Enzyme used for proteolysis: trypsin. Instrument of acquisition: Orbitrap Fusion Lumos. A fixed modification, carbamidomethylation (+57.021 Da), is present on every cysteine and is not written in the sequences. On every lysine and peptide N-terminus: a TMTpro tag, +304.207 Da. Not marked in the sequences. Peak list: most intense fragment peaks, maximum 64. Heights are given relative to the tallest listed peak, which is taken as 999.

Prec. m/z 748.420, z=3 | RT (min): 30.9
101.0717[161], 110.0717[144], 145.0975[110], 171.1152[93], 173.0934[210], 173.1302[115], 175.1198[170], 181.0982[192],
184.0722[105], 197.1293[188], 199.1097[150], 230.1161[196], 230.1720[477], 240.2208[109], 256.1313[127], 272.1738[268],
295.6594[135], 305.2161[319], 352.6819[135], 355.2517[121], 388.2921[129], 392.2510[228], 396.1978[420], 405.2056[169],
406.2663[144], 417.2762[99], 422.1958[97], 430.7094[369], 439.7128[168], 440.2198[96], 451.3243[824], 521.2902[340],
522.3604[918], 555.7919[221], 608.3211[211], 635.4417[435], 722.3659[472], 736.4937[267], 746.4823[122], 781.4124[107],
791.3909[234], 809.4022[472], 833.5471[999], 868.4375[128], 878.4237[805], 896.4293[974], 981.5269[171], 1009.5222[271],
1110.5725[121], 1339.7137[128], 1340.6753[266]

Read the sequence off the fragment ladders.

The precursor appears at m/z 748.420 with charge 3+; its neutral mass is 2242.238 Da.

y series read C-terminus first; origin at water plus a proton (19.018):
y1 451.3243: +432.3065 = K(+304.21)
y2 522.3604: +71.0361 = A
y3 635.4417: +113.0813 = L/I
y4 736.4937: +101.0520 = T
y5 833.5471: +97.0534 = P
Difference between MH+ and the last y ion: 1409.70 = unidentified residues

The b-ion series, read from the N-terminus, with a start of 1.007 (one proton):
b1 392.2510: +391.2437 = S with the terminal +304.21
b2 521.2902: +129.0392 = E
b3 608.3211: +87.0309 = S
b4 722.3659: +114.0448 = N
b5 809.4022: +87.0363 = S
b6 896.4293: +87.0271 = S
b7 1009.5222: +113.0929 = L/I
b8 1110.5725: +101.0503 = T

Between the cleavages of b 1110.5725 and y 833.5471, by the precursor mass: 300.13 = a gap that could be H + Y, or N + W

What the steps support is SESNSSLT(300.13 Da)PTLAK; they leave the rest open. L = Leu or Ile.

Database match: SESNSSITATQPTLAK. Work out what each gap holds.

ATQ accounts for the 300.13 gap (calc. 300.143).
Calculated mass 2242.230 Da; observed 2242.238 Da.

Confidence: 99%
Peak labels: {"101.0717": "imm Q", "145.0975": "internal-TA-CO", "171.1152": "internal-PT-CO", "173.0934": "internal-TA", "181.0982": "internal-PT-H2O", "199.1097": "internal-PT", "230.1161": "internal-TQ", "305.2161": "tag ion", "392.2510": "b1", "417.2762": "y5++", "451.3243": "y1", "521.2902": "b2", "522.3604": "y2", "608.3211": "b3", "635.4417": "y3", "722.3659": "b4", "736.4937": "y4", "791.3909": "b5-H2O", "809.4022": "b5", "833.5471": "y5", "868.4375": "a6", "878.4237": "b6-H2O", "896.4293": "b6", "981.5269": "a7", "1009.5222": "b7", "1110.5725": "b8"}